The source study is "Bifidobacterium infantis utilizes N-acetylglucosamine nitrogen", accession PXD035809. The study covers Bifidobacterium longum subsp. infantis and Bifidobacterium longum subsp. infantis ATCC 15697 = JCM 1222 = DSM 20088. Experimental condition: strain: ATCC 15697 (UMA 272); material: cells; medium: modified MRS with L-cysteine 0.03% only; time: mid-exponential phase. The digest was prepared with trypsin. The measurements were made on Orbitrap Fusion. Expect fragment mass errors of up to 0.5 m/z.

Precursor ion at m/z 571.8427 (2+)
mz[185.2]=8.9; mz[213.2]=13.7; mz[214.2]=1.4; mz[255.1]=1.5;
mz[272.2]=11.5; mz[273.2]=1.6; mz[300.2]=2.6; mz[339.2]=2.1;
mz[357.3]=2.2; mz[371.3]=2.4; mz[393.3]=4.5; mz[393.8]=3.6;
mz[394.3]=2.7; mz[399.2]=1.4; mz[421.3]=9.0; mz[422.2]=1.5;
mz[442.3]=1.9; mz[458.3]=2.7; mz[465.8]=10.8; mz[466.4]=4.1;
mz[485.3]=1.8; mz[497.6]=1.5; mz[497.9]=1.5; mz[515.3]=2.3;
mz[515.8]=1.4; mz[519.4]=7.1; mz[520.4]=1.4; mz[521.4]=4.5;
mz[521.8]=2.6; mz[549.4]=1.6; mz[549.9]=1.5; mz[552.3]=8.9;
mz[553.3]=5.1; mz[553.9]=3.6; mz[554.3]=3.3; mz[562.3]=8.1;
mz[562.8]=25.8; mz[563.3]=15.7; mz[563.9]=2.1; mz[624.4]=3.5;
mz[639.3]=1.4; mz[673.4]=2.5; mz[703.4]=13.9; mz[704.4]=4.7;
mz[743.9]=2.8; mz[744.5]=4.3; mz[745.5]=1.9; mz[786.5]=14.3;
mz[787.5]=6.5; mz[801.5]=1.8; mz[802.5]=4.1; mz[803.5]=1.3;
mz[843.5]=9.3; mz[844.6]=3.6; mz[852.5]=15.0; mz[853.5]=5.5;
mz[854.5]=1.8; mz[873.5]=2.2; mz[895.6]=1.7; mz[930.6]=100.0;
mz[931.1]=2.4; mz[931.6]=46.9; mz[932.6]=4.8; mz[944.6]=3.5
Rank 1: IVSGPAVSALTK (confidence 99%)
Modifications: none
Elemental formula: C51H91N13O16
Cleavages seen: 6 of 11
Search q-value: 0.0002
Measured neutral mass: 1141.671 Da
Order not fixed by the main ion series: P5-V7, S8-L10, T11-K12
Identified fragments: y10 (930.6) | p-H2O 2+ (562.8) | y8 (786.5) | b2 (213.2) | a3 (272.2) | y10 2+ (465.8) | y9 (843.5) | a2 (185.2) | y5 (519.4) | y8 13C (787.5) | y8 2+ (393.8) | y9 13C (844.6) | b7 (624.4) | b3 (300.2) | y11 2+ (515.3) | b4 (357.3) | b4-H2O (339.2) | b10 (895.6) | y5 13C (520.4)